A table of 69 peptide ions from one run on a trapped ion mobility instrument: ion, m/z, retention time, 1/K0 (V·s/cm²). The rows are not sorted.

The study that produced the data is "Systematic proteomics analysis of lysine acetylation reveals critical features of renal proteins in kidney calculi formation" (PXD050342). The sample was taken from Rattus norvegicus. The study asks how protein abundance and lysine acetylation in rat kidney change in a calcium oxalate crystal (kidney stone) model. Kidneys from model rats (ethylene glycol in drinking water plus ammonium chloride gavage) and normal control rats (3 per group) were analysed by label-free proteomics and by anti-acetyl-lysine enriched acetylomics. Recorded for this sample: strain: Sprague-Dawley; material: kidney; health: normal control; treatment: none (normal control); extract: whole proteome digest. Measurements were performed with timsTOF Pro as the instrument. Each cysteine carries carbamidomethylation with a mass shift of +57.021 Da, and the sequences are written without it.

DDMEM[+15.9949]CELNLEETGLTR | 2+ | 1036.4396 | 58.2 min | 1.231
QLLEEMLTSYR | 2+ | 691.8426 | 70.3 min | 1.012
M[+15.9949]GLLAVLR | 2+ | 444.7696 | 55.4 min | 0.811
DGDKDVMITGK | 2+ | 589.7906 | 14.3 min | 0.920
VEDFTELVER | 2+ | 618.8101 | 53.1 min | 0.949
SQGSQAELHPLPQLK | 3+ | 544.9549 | 34.7 min | 0.832
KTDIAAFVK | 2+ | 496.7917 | 29.0 min | 0.868
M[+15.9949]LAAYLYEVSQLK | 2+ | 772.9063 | 73.2 min | 1.106
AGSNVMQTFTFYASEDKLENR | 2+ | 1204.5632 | 66.7 min | 1.309
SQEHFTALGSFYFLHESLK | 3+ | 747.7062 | 70.3 min | 1.031
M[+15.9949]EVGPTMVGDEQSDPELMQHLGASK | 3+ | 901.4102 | 53.9 min | 1.009
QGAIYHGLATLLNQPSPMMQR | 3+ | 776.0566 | 70.8 min | 0.931
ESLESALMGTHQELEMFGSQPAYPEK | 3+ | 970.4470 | 76.9 min | 1.033
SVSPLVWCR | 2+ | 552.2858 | 48.6 min | 0.884
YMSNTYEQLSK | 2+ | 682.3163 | 25.4 min | 0.991
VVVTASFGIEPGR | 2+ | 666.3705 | 52.7 min | 1.034
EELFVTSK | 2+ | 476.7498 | 29.9 min | 0.835
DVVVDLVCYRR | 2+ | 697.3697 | 50.1 min | 1.024
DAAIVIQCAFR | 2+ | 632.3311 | 59.3 min | 0.937
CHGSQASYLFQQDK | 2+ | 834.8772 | 24.2 min | 1.074
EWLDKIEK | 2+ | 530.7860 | 32.5 min | 0.915
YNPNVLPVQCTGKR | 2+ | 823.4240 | 28.6 min | 1.111
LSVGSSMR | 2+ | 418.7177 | 16.5 min | 0.789
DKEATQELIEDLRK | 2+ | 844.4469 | 41.6 min | 1.137
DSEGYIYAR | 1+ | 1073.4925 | 23.5 min | 1.372
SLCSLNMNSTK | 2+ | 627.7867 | 25.9 min | 0.951
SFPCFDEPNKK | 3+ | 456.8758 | 29.8 min | 0.760
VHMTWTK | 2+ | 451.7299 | 15.8 min | 0.827
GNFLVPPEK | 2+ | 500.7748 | 36.7 min | 0.839
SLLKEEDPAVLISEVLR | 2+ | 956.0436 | 80.2 min | 1.215
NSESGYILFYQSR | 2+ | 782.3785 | 56.3 min | 1.046
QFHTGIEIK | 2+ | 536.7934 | 25.3 min | 0.900
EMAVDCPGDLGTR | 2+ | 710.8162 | 30.7 min | 1.007
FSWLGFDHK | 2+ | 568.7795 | 56.6 min | 0.932
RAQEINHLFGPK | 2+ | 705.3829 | 22.1 min | 1.015
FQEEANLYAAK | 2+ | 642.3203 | 27.5 min | 0.988
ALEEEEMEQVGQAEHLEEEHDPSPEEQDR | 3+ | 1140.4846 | 44.9 min | 1.181
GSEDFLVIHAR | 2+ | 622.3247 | 41.7 min | 0.995
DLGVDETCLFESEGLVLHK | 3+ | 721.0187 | 76.3 min | 0.979
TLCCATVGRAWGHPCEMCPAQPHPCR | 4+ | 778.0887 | 32.7 min | 1.009
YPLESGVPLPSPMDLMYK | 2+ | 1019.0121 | 80.6 min | 1.227
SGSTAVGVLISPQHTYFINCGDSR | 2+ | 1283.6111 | 62.3 min | 1.347
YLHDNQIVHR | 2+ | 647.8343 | 10.1 min | 0.969
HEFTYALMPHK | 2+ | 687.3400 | 32.4 min | 1.012
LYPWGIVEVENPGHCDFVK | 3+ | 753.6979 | 73.4 min | 1.019
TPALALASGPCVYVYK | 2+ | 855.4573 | 64.5 min | 1.134
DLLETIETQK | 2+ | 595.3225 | 56.1 min | 0.920
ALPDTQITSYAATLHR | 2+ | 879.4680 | 51.4 min | 1.189
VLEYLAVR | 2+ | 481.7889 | 46.1 min | 0.865
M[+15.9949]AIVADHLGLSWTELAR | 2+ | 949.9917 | 70.7 min | 1.224
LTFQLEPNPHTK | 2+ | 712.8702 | 39.4 min | 1.029
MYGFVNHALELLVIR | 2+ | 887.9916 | 80.1 min | 1.198
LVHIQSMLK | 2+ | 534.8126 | 34.9 min | 0.939
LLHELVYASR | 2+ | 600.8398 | 32.4 min | 0.954
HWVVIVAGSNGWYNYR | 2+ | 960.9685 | 66.9 min | 1.181
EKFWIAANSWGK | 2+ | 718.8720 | 53.0 min | 1.020
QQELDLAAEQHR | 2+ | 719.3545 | 19.5 min | 1.038
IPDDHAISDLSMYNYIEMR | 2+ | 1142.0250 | 73.4 min | 1.309
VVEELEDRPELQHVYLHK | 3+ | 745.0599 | 37.7 min | 0.963
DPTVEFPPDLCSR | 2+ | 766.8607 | 59.6 min | 1.028
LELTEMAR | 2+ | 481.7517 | 36.2 min | 0.850
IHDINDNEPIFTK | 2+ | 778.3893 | 33.1 min | 1.053
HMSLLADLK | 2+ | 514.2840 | 42.6 min | 0.903
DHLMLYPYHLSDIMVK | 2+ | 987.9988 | 69.7 min | 1.225
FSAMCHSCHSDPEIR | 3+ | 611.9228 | 14.4 min | 0.871
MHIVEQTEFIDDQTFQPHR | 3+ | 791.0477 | 49.3 min | 1.002
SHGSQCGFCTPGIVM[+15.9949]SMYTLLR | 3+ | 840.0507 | 79.1 min | 0.977
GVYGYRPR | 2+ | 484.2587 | 11.2 min | 0.888
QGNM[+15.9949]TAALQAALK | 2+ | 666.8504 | 34.3 min | 0.989